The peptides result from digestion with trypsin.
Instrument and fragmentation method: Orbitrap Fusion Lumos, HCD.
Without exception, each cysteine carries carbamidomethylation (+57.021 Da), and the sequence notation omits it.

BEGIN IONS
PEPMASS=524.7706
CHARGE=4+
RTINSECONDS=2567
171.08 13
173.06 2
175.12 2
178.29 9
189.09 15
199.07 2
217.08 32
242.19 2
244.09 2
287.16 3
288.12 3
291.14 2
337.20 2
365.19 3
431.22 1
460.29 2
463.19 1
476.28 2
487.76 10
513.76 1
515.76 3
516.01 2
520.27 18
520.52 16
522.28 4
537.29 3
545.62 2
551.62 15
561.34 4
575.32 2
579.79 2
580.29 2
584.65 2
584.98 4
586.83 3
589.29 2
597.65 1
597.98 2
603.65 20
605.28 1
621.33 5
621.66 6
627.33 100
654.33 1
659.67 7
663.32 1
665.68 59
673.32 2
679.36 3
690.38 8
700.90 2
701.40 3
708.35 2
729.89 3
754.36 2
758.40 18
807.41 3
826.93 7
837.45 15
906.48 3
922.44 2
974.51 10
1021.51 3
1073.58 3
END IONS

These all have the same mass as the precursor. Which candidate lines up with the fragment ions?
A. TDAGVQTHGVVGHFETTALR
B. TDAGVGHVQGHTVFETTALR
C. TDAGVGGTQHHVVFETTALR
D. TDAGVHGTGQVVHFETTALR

D fits best.

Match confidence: 0.99
Peak annotations: y1 175.12; y4 460.29; y5 561.34; y6 690.38; y7 837.45; y8 974.51; y8++ 487.76; y9 1073.58; y9++ 537.29; y10++ 586.83; y12++ 679.36; y13++ 729.89; y14++ 758.40; y15++ 826.93; y15+++ 551.62; y16+++ 584.65; y17+++ 603.65; y18+++ 627.33; y19+++ 665.68; b2 217.08; b3 288.12; b6++ 291.14; b2-H2O 199.07; a2 189.09; parent-H2O++++ 520.27; parent-NH3++++ 520.52; DAG internal 244.09; AGVH internal 365.19; y16+++ iso1 584.98